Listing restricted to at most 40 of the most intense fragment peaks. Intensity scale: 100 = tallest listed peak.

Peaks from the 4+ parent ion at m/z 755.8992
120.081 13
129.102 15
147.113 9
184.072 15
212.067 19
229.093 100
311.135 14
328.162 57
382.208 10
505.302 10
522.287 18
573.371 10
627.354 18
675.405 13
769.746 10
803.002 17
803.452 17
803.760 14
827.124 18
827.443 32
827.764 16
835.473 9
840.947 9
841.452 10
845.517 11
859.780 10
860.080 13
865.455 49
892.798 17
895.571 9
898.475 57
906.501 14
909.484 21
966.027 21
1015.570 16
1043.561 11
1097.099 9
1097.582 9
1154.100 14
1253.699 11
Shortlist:
1. NNVVDATNYVLHELGQPLHAFDANKIK: confident
Chemical formula: C135H210N38O41 | Precursor error: +5.3 ppm | Organism: Cellulophaga lytica
Peak assignments: 147.113: y_1+ | 573.371: y_5+ | 835.473: y_7+ | 906.501: y_8+ | 1043.561: y_9+ | 522.287: y_9++ | 1253.699: y_11+ | 627.354: y_11++ | 840.947: y_15++ | 909.484: y_16++ | 966.027: y_17++ | 1015.570: y_18++ | 1097.099: y_19++ | 1154.100: y_20++ | 769.746: y_20+++ | 865.455: y_23+++ | 898.475: y_24+++ | 229.093: b_2+ | 328.162: b_3+ | 129.102: y_1-H2O+ | 212.067: b_2-NH3+ | 311.135: b_3-NH3+ | 120.081: F immonium | 841.452: y_15++ isotope

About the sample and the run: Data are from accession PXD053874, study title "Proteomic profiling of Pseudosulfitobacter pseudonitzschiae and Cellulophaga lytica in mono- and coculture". The study's record names Cellulophaga lytica and Pseudosulfitobacter pseudonitzschiae. Conditions of this sample: material: cells from agar colonies; medium: RMAR agar (1.2% agar). Enzyme: trypsin. Peptides were fragmented with HCD and the spectra were recorded on Orbitrap Exploris 480.